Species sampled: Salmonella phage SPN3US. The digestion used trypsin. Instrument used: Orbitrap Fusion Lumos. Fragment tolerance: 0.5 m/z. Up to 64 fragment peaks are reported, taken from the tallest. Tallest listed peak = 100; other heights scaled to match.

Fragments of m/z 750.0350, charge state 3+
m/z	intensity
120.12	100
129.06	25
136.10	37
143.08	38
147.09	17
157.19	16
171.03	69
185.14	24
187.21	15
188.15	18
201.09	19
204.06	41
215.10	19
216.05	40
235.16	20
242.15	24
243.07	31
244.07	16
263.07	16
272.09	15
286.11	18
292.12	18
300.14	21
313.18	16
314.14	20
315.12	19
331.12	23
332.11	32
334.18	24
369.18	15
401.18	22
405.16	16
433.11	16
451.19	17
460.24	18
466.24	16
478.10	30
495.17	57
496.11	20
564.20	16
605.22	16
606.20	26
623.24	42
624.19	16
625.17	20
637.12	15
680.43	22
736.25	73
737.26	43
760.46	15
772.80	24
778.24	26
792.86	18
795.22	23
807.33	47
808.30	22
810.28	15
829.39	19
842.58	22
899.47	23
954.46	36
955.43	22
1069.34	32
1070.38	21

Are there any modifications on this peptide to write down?
No, none to report.

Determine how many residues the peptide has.
Residues: 20.

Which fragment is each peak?
y1 147.09, y2 204.06, y3 332.11, y4 495.17, y5 623.24, y6 736.25, y7 807.33, y8 954.46, y9 1069.34, b2 216.05, b3 331.12, b4 478.10, b5 625.17, b7 795.22, y1-H2O 129.06, y3-H2O 314.14, y5-H2O 605.22, y5-NH3 606.20, b7-NH3 778.24, immonium F 120.12, immonium Y 136.10, y4 13C 496.11, y5 13C 624.19, y6 13C 737.26, y7 13C 808.30, y8 13C 955.43, y9 13C 1070.38

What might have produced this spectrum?
NTDFFGLVDGLDFALQYQGK - 99%

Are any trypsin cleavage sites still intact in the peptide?
None.

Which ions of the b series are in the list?
b2, b3, b4, b5 and b7.

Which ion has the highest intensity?
m/z 120.12 represents immonium F, namely the immonium ion of phenylalanine.

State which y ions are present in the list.
y1, y2, y3, y4, y5, y6, y7, y8 and y9.